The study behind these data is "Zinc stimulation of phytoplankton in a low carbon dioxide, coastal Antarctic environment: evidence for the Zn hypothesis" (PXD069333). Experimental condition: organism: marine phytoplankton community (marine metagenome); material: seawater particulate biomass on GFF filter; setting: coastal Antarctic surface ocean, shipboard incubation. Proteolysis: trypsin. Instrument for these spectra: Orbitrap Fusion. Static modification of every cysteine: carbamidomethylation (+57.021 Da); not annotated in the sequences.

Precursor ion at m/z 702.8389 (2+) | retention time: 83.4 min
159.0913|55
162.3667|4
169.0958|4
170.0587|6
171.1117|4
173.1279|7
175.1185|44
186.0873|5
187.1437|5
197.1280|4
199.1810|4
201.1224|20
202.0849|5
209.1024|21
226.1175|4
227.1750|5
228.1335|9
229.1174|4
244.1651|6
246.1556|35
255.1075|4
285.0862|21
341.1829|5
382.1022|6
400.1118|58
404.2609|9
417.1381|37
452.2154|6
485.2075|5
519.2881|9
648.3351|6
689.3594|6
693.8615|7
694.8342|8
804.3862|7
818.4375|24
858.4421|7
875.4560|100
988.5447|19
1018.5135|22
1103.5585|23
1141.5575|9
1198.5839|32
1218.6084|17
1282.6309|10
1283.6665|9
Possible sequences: {"WDDIGGLEDTKR": 0.99}
PTMs: none | Elemental formula: C60H93N17O22 | Matched intensity: 54% | Bond coverage: 9 of 11
Ions assigned:
m/z 159.0913: imm. W
m/z 171.1117: int IG
m/z 175.1185: y1
m/z 201.1224: int DI-CO
m/z 228.1335: int IGG
m/z 229.1174: int DI
m/z 404.2609: y3
m/z 417.1381: b3
m/z 519.2881: y4
m/z 648.3351: y5
m/z 818.4375: y7
m/z 858.4421: y8-NH3
m/z 875.4560: y8
m/z 988.5447: y9
m/z 1103.5585: y10
m/z 1218.6084: y11